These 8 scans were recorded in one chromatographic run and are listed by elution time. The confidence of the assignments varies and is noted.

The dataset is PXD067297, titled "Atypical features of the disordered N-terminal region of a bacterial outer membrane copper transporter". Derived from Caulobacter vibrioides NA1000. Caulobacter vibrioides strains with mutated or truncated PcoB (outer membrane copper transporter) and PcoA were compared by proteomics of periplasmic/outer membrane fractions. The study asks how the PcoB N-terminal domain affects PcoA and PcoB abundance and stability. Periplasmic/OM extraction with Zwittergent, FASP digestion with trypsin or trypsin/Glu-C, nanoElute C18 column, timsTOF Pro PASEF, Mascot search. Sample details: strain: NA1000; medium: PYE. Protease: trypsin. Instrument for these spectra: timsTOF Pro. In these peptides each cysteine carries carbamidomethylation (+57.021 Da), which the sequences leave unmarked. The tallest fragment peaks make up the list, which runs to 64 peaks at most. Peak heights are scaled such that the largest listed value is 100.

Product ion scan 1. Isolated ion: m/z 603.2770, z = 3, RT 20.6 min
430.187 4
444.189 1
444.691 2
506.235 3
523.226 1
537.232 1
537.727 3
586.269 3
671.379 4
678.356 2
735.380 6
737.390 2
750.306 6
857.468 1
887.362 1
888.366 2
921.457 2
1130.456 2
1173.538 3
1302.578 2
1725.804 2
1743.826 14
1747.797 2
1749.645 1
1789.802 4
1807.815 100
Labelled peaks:
m/z 678.36: y6
m/z 735.38: y7 +G
m/z 921.46: y8 +W
m/z 1173.54: y10 +DH
m/z 1302.58: y11 +E
m/z 506.24: b4
m/z 750.31: b6 +ED
m/z 887.36: b7 +H
m/z 444.19: b7^2
m/z 537.23: b8^2 +W
m/z 1130.46: b9 +G
m/z 671.38: y7-CH4SO
m/z 1807.82: prec
Possible sequences: {"RYADEDHWGAM(ox)TALR": "90%"}
Modified residues: oxidation on M11 | Calculated mass: 1806.8108 Da | Intensity explained: 77% | Residues whose order the peaks leave open: R1-D4, A10-R15

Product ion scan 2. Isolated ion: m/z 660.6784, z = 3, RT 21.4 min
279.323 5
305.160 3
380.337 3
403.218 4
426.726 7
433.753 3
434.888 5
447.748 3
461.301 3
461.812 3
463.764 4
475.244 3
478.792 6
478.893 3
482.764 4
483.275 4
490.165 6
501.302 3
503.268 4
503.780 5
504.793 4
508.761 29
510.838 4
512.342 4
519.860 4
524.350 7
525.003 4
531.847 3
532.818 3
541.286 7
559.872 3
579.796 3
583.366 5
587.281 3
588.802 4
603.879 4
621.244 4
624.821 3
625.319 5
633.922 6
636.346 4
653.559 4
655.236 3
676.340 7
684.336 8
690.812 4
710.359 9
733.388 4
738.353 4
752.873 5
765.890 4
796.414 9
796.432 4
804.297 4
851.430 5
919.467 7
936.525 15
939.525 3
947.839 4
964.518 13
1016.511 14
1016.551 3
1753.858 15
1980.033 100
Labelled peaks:
m/z 636.35: y5
m/z 733.39: y6 +P
m/z 919.47: y8 +DA
m/z 1016.51: y9 +P
m/z 508.76: y9^2
m/z 1753.86: y16
m/z 796.43: b7
m/z 964.52: b9 +PA
m/z 482.76: b9^2
m/z 588.80: b11^2 +PD
m/z 765.89: b15^2
m/z 579.80: b11-H2O^2
m/z 936.53: a9
m/z 1980.03: prec
Possible sequences: {"LISDRPNPAPDAPADFRK": "90%"}
Modified residues: none | Calculated mass: 1979.0225 Da | Intensity explained: 50% | Residues whose order the peaks leave open: S3-N7, P8-A9, A14-D15, F16-K18

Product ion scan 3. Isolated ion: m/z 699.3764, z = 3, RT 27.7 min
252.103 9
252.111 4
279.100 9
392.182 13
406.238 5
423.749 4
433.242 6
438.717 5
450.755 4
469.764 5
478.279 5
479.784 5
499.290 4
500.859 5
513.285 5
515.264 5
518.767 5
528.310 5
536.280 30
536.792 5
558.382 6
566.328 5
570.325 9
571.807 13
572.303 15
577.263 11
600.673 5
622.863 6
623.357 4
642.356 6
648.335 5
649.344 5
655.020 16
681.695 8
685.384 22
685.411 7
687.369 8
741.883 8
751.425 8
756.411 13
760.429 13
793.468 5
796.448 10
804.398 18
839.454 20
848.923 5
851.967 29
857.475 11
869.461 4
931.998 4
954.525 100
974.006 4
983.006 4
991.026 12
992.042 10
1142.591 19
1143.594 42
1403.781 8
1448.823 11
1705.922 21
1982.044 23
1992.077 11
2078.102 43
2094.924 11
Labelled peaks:
m/z 685.38: y7
m/z 756.41: y8 +A
m/z 857.48: y9 +T
m/z 954.53: y10 +P
m/z 513.29: y11^2 +A
m/z 1448.82: y15
m/z 760.43: y16^2 +A
m/z 279.10: b2 +DY
m/z 392.18: b3 +L
m/z 577.26: b5 +NA
m/z 804.40: b7 +AR
m/z 536.28: b10^2 +PVA
m/z 1142.59: b11 +A
m/z 571.81: b11^2
m/z 741.88: b15^2
m/z 991.03: b20^2
m/z 839.45: y9-H2O
m/z 751.43: y16-H2O^2
m/z 932.00: b19-NH3^2
m/z 566.33: int PTAAKP
Possible sequences: {"DYLNAARPVAAPTAAKPATTP": "99%"}
Modified residues: none | Calculated mass: 2095.1062 Da | Intensity explained: 46% | Residues whose order the peaks leave open: D1-Y2, N4-A5, P8-A10, K16-T20

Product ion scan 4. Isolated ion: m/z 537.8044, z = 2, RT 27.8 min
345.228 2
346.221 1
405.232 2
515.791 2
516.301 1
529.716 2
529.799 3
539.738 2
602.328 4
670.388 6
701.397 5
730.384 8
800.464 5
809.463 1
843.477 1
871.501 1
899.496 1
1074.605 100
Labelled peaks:
m/z 345.23: y3 +LGR
m/z 670.39: y6 +PLD
m/z 405.23: b3 +TFR
m/z 730.38: b6 +PLD
m/z 843.48: b7 +L
m/z 809.46: y7-NH3
m/z 1074.61: prec
Possible sequences: {"TFRPLDLGR": "90%"}
Modified residues: none | Calculated mass: 1073.5982 Da | Intensity explained: 82% | Residues whose order the peaks leave open: T1-R3, P4-D6, G8-R9

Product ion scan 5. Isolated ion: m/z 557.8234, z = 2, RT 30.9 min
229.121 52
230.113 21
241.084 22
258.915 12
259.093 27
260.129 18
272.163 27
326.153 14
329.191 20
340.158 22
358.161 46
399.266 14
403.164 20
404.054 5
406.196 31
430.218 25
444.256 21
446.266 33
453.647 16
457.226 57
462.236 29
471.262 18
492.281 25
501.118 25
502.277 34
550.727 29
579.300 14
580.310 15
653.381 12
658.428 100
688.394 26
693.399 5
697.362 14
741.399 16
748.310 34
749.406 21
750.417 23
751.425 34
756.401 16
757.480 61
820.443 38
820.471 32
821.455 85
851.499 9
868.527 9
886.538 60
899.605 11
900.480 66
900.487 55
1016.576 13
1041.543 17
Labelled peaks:
m/z 446.27: y4
m/z 658.43: y6 +VI
m/z 757.48: y7 +V
m/z 886.54: y8 +E
m/z 229.12: b2 +VE
m/z 358.16: b3 +E
m/z 457.23: b4 +V
m/z 868.53: y8-H2O
Possible sequences: {"VEEVVITGIR": "90%"}
Modified residues: none | Calculated mass: 1113.6394 Da | Intensity explained: 29% | Residues whose order the peaks leave open: V1-E2, V5-I6, T7-R10

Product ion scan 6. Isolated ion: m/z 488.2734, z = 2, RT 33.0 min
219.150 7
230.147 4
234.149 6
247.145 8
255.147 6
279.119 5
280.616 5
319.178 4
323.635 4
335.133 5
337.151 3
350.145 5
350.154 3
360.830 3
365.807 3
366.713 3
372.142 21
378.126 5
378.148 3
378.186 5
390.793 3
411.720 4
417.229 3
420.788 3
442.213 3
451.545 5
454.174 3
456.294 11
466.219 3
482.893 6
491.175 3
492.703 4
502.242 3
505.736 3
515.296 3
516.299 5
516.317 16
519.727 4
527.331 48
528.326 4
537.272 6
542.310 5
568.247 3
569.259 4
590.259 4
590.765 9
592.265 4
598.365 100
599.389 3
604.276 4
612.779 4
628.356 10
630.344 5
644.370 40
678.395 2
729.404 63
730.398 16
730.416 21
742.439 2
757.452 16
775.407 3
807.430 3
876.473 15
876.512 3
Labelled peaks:
m/z 456.29: y4
m/z 527.33: y5 +A
m/z 598.37: y6 +A
m/z 729.40: y7 +M
m/z 876.47: y8 +F
m/z 247.15: b2 +VF
m/z 378.19: b3 +M
m/z 255.15: y2-NH3
m/z 502.24: b5-H2O
m/z 219.15: a2
m/z 350.15: int FMA
Possible sequences: {"VFMAAALPR": "99%"}
Modified residues: none | Calculated mass: 974.5372 Da | Intensity explained: 46% | Residues whose order the peaks leave open: A6-R9

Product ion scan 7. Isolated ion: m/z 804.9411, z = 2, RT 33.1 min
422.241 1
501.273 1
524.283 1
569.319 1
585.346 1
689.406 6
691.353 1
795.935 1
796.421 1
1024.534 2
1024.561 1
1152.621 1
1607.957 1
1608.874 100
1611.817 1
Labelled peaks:
m/z 1024.56: y10
m/z 1152.62: y12 +GA
m/z 691.35: y14^2 +TQ
m/z 585.35: b6
m/z 795.94: prec-H2O^2
m/z 796.42: prec-NH3^2
m/z 1608.87: prec
Possible sequences: {"KVTQGASLMAVSAFAK": "60%", "something else": "40%"}

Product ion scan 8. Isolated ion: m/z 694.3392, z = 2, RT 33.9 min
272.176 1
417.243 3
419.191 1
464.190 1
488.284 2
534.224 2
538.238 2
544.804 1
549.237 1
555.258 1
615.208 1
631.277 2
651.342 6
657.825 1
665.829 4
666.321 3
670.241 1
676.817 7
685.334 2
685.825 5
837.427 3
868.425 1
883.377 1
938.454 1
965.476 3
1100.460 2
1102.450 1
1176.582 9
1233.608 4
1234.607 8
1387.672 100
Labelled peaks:
m/z 417.24: y3 +ELR
m/z 488.28: y4 +A
m/z 651.34: y5 +Y
m/z 837.43: y6 +W
m/z 965.48: y7 +Q
m/z 1176.58: y9 +PN
m/z 1233.61: y10 +G
m/z 665.83: y11^2 +P
m/z 1100.46: b10
m/z 534.22: b6-NH3
m/z 883.38: b8-NH3
m/z 685.33: prec-H2O^2
m/z 685.83: prec-NH3^2
m/z 1387.67: prec
Possible sequences: {"GPGPNQWYAELR": "99%"}
Modified residues: none | Calculated mass: 1386.6680 Da | Intensity explained: 81% | Residues whose order the peaks leave open: P4-N5, L11-R12